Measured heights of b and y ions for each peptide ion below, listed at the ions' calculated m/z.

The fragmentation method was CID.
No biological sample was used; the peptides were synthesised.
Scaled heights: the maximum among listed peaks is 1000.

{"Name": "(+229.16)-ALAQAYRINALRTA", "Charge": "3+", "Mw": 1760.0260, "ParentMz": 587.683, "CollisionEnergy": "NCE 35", "peaks": [[730.920,1000,"y13++"],[707.922,960,"b11++"],[651.380,840,"b10++"],[558.840,720,"b8++"],[758.452,640,"y7"],[485.328,600,"b3"],[502.298,520,"b7++"],[645.368,480,"y6"],[684.424,480,"b5"],[531.325,440,"y5"],[539.312,400,"y9++"],[615.861,400,"b9++"],[230.648,320,"y4++"],[836.496,240,"b13++"],[301.207,200,"b1"],[460.288,200,"y4"],[457.780,160,"y8++"],[613.387,160,"b4"],[638.860,160,"y11++"],[414.291,120,"b2"],[574.830,120,"y10++"],[674.378,120,"y12++"],[847.488,120,"b6"],[785.973,80,"b12++"],[191.103,40,"y2"],[347.204,40,"y3"]]}

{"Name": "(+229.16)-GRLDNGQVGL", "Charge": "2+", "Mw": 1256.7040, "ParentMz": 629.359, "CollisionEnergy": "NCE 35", "peaks": [[485.767,1000,"b7++"],[535.301,989,"b8++"],[671.404,767,"b4"],[486.267,533,"y9++"],[563.812,511,"b9++"],[970.527,278,"b7"],[421.738,144,"b6++"],[971.527,133,"y9"],[587.315,100,"y6"],[287.192,78,"b1"],[393.227,78,"b5++"],[443.293,56,"b2"],[842.468,56,"b6"],[288.192,44,"y3"],[785.447,44,"b5"],[1069.595,44,"b8"],[556.377,33,"b3"],[189.123,22,"y2"],[416.250,11,"y4"],[815.426,11,"y8"],[1126.617,11,"b9"]]}

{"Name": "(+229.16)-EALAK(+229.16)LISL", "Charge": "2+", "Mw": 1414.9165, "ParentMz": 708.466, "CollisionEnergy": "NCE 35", "peaks": [[543.334,1000,"b3"],[599.402,820,"b7++"],[642.918,430,"b8++"],[486.318,370,"b5++"],[529.363,120,"y8++"],[873.597,110,"y6"],[1057.718,110,"y8"],[359.213,90,"b1"],[430.250,80,"b2"],[614.371,70,"b4"],[802.560,60,"y5"],[986.681,60,"y7"],[401.784,20,"y5++"],[971.629,10,"b5"]]}

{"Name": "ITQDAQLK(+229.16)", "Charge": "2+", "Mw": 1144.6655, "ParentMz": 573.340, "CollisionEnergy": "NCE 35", "peaks": [[376.276,1000,"y1"],[489.360,660,"y2"],[617.418,440,"y3"],[466.274,420,"y6++"],[529.262,370,"b5"],[770.404,350,"b7"],[657.320,290,"b6"],[688.456,220,"y4"],[803.482,220,"y5"],[516.798,190,"y7++"],[458.225,130,"b4"],[343.198,90,"b3"],[344.731,90,"y4++"],[931.541,50,"y6"],[215.139,30,"b2"],[402.245,20,"y5++"]]}

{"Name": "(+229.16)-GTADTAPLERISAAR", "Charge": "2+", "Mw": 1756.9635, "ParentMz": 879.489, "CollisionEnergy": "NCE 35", "peaks": [[574.303,1000,"b4"],[1184.675,700,"y11"],[592.841,638,"y11++"],[792.433,213,"b14++"],[1085.568,162,"b9"],[673.410,150,"y6"],[746.388,150,"b6"],[843.441,150,"b7"],[1583.859,112,"b14"],[517.309,88,"y5"],[802.453,88,"y7"],[675.351,75,"b5"],[1012.590,75,"y9"],[459.276,50,"b3"],[756.915,50,"b13++"],[1083.627,50,"y10"],[1241.669,50,"b10"],[388.239,38,"b2"],[650.354,38,"y12++"],[685.873,25,"y13++"],[736.397,25,"y14++"],[1299.702,25,"y12"],[1354.753,25,"b11"],[287.192,12,"b1"],[542.317,12,"y10++"],[621.338,12,"b10++"],[677.880,12,"b11++"],[956.525,12,"b8"],[1512.822,12,"b13"]]}

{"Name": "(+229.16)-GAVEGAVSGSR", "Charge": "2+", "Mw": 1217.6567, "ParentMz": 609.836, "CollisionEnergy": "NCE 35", "peaks": [[586.340,1000,"b4"],[633.331,860,"y7"],[714.398,780,"b6"],[813.467,690,"b7"],[762.374,370,"y8"],[358.229,350,"b2"],[457.297,350,"b3"],[861.442,270,"y9"],[576.310,260,"y6"],[900.499,250,"b8"],[643.361,170,"b5"],[1044.552,170,"b10"],[932.480,140,"y10"],[287.192,130,"b1"],[406.204,100,"y4"],[505.273,80,"y5"],[957.520,80,"b9"],[319.172,50,"y3"],[175.119,30,"y1"]]}

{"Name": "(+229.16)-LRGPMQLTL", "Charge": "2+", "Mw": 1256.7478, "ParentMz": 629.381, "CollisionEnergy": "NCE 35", "peaks": [[563.834,1000,"b8++"],[456.768,720,"b6++"],[513.310,660,"b7++"],[499.355,460,"b2"],[912.529,180,"b6"],[1025.613,150,"b7"],[784.470,70,"b5"],[233.150,60,"y2"],[392.739,60,"b5++"],[915.508,60,"y8"],[343.254,40,"b1"],[346.234,40,"y3"],[556.377,40,"b3"],[702.385,20,"y6"],[759.407,20,"y7"],[1126.660,10,"b8"]]}

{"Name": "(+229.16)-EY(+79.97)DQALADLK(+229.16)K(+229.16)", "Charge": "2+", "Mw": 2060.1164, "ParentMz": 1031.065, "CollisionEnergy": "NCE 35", "peaks": [[846.618,1000,"y3"],[717.269,680,"b3"],[1215.513,680,"b8"],[1344.861,410,"y8"],[1216.803,390,"y7"],[916.365,240,"b5"],[961.645,220,"y4"],[845.328,180,"b4"],[1328.597,160,"b9"],[1100.486,130,"b7"],[733.534,120,"y2"],[1145.766,120,"y6"],[376.276,100,"y1"],[843.431,90,"b10++"],[1685.855,80,"b10"],[672.934,70,"y8++"],[851.963,70,"y10++"],[359.213,40,"b1"],[1459.888,40,"y9"],[602.242,30,"b2"],[1032.682,20,"y5"],[573.387,10,"y6++"],[1702.918,10,"y10"]]}

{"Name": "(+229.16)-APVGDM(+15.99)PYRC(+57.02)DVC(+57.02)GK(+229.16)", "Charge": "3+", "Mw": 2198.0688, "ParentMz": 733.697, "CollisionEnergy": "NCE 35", "peaks": [[669.377,1000,"b5"],[765.857,615,"y10++"],[949.942,461,"y14++"],[692.396,385,"y4"],[754.347,231,"b11++"],[301.207,154,"b1"],[593.328,77,"y3"]]}

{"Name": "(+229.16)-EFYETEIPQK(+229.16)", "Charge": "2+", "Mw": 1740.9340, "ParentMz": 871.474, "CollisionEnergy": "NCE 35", "peaks": [[601.387,1000,"y3"],[1141.562,670,"b7"],[1028.477,650,"b6"],[798.387,230,"b4"],[714.471,210,"y4"],[376.276,190,"y1"],[944.561,180,"y6"],[669.345,130,"b3"],[359.213,120,"b1"],[506.281,120,"b2"],[899.435,100,"b5"],[1073.604,90,"y7"],[1236.667,80,"y8"],[1383.736,80,"y9"],[843.514,60,"y5"],[504.334,40,"y2"],[1366.673,30,"b9"],[1238.614,10,"b8"]]}

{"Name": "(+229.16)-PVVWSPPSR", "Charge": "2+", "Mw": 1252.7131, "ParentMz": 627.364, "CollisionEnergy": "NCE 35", "peaks": [[798.471,1000,"b5"],[729.368,750,"y6"],[525.360,730,"b3"],[426.291,530,"b2"],[828.436,530,"y7"],[711.439,460,"b4"],[456.257,390,"y4"],[543.289,360,"y5"],[1079.609,170,"b8"],[927.505,160,"y8"],[359.204,30,"y3"],[327.223,20,"b1"],[895.524,20,"b6"]]}

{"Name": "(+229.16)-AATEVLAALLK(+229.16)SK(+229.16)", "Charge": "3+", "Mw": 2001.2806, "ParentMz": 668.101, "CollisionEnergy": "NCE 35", "peaks": [[701.403,1000,"b5"],[463.308,780,"y2"],[770.497,640,"b11++"],[851.548,640,"y12++"],[820.566,600,"y3"],[602.335,480,"b4"],[523.871,470,"y5++"],[933.650,450,"y4"],[467.328,430,"y4++"],[594.908,420,"y7++"],[814.487,400,"b6"],[559.389,370,"y6++"],[816.029,370,"y11++"],[956.561,370,"b8"],[885.524,290,"b7"],[814.013,270,"b12++"],[376.276,260,"y1"],[410.786,240,"y3++"],[651.450,220,"y8++"],[765.505,220,"y10++"],[1069.646,190,"b9"],[301.207,160,"b1"],[1046.734,160,"y5"],[1117.771,140,"y6"],[372.244,130,"b2"],[473.292,120,"b3"],[1182.729,90,"b10"],[1188.808,90,"y7"],[1301.892,50,"y8"],[1400.960,10,"y9"]]}

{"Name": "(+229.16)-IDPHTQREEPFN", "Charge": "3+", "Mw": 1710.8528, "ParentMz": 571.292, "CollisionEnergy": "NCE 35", "peaks": [[627.797,1000,"y10++"],[458.281,420,"b2"],[377.182,10,"y3"],[668.346,10,"b9++"],[790.407,10,"b11++"]]}

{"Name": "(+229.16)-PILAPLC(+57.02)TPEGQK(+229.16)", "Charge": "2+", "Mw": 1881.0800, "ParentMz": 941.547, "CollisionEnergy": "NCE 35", "peaks": [[1258.666,1000,"y9"],[624.428,640,"b4"],[553.391,520,"b3"],[440.307,300,"b2"],[1329.703,300,"y10"],[787.451,260,"y5"],[561.356,130,"y3"],[1442.787,130,"y11"],[1048.529,100,"y7"],[888.499,90,"y6"],[1095.643,80,"b8"],[1321.739,70,"b10"],[376.276,60,"y1"],[834.565,50,"b6"],[994.596,50,"b7"],[1161.614,30,"y8"],[1506.819,30,"b12"],[721.481,20,"b5"],[1555.872,20,"y12"],[504.334,10,"y2"],[1378.760,10,"b11"]]}